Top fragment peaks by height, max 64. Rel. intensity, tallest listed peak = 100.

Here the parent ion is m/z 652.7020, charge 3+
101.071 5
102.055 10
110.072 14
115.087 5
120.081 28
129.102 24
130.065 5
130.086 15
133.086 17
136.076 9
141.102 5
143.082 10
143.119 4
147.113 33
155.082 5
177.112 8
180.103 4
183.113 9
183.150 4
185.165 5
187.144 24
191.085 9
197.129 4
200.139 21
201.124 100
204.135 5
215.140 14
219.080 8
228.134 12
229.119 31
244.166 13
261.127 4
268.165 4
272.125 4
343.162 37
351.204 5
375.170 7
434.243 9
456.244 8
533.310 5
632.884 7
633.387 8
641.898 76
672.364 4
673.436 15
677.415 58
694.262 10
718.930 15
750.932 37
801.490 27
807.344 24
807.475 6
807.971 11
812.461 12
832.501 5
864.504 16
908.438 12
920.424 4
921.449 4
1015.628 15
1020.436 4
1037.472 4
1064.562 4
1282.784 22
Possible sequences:
1) DLNLM[Oxidation]APGLTIQAVRVTK (confidence 99%)
Modified residues: oxidation on M5; Calculated mass: 1955.0874 Da; Mass error: -1.6 ppm; Precursor neutral mass: 1955.084 Da; Stretches of unproven order: D1-L2, P7-L9, T10-I11, A13-T17
Marked peaks: 147.113 -> y1, 673.436 -> y6, 801.490 -> y7, 1015.628 -> y9, 1282.784 -> y12, 641.898 -> y12++, 677.415 -> y13++, 750.932 -> y14++, 807.475 -> y15++, 864.504 -> y16++, 229.119 -> b2, 343.162 -> b3, 456.244 -> b4, 129.102 -> y1-H2O, 130.086 -> y1-NH3, 633.387 -> y12-NH3++, 718.930 -> y14-CH4SO++, 832.501 -> y16-CH4SO++, 201.124 -> a2, 155.082 -> internal PG, 187.144 -> internal LT-CO, 191.085 -> internal M[Oxidation]A-CO, 197.129 -> internal LT-H2O, 200.139 -> internal LN-CO, 215.140 -> internal LT, 219.080 -> internal M[Oxidation]A, 228.134 -> internal LN, 261.127 -> internal LM[Oxidation], 268.165 -> internal PGL, 375.170 -> internal NLM[Oxidation], 101.071 -> imm. Q

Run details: Species sampled: Homo sapiens. Recorded for this sample: method: Q Exactive, LC-MS/MS. The protein sample was treated with trypsin for digestion. The method of fragmentation was HCD.